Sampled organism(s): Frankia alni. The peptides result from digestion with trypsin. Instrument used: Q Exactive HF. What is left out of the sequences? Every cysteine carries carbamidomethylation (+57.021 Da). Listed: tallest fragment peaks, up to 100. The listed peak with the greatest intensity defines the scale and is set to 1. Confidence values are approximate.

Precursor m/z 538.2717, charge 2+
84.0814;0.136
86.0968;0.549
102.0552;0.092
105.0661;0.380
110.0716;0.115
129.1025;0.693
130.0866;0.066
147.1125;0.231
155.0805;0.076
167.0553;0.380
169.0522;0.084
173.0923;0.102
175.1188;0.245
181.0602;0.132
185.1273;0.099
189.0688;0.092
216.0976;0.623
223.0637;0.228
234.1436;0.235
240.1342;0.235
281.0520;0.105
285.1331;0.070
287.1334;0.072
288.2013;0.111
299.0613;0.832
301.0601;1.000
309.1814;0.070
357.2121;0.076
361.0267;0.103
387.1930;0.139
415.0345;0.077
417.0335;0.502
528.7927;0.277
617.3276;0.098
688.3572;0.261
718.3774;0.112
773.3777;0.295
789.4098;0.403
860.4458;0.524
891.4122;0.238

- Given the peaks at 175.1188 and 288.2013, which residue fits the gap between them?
  For a gap of 113.0825, the match is leucine or isoleucine (L/I), with residue mass 113.0841.

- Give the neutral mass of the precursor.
  The m/z less the proton mass (1.00728), all multiplied by 2, is 1074.529 Da.

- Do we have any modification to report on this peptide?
  No, nothing to report.

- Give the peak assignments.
  y1	175.1188
y2	288.2013
y5	617.3276
y6	688.3572
y7	789.4098
y8	860.4458
b2	216.0976
b3	287.1334
immonium L/I	86.0968
immonium E	102.0552

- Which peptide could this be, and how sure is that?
  SQATAEAELR (0.99)

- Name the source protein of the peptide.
  non-specific serine/threonine protein kinase (FRAAL6755, Q0RB10), residues 498 to 507.